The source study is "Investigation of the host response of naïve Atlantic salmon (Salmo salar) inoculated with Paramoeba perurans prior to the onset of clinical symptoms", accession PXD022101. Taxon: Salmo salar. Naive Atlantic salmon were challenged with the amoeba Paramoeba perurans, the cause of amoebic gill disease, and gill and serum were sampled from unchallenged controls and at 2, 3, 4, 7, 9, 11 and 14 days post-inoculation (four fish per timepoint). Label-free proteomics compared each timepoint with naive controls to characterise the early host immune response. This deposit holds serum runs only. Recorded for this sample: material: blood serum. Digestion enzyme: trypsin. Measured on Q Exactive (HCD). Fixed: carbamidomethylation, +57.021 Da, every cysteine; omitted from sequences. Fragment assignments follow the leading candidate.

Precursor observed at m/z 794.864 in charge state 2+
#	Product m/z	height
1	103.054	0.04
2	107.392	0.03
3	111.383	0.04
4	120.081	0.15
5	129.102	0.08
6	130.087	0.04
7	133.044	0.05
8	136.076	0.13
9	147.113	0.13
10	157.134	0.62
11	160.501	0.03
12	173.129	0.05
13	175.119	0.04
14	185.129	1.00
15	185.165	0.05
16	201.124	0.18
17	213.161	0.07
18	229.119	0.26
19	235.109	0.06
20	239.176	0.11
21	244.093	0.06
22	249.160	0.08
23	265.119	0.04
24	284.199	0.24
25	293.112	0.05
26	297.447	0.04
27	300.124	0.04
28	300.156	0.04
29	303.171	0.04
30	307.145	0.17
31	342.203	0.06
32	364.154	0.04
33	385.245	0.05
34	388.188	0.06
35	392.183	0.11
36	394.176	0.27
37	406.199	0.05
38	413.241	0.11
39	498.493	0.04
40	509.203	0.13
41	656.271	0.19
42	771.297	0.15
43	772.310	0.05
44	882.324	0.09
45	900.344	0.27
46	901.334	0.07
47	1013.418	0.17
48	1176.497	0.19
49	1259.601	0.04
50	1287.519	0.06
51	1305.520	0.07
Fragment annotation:
- 120.081: immonium F
- 129.102: y1-H2O+
- 130.087: y1-NH3+
- 133.044: immonium C(cam)
- 136.076: immonium Y
- 147.113: y1+
- 157.134: a2+
- 185.129: b2+
- 185.165: int(LV-CO)
- 201.124: int(VE-CO)
- 213.161: int(LV)
- 229.119: int(VE)
- 265.119: int(EY-CO)
- 284.199: b3+
- 293.112: int(EY)
- 307.145: y2+
- 342.203: int(LVE)
- 385.245: a4+
- 388.188: int(EYL-H2O)
- 392.183: int(VEY)
- 394.176: y3+
- 406.199: int(EYL)
- 413.241: b4+
- 509.203: y4+
- 656.271: y5+
- 771.297: y6+
- 882.324: y7-H2O+
- 900.344: y7+
- 1013.418: y8+
- 1176.497: y9+
- 1287.519: y10-H2O+
- 1305.520: y10+
Likeliest peptide: ALVEYLEDFDSCK
Chance of being right: 0.99
Close rivals: nothing close
Modifications: only the fixed ones | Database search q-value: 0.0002 | Protein: Complement component C6 (CO6, C0H9G0) | Position in protein: 514-526 | Species: Salmo salar | Order taken from the database: A1-L2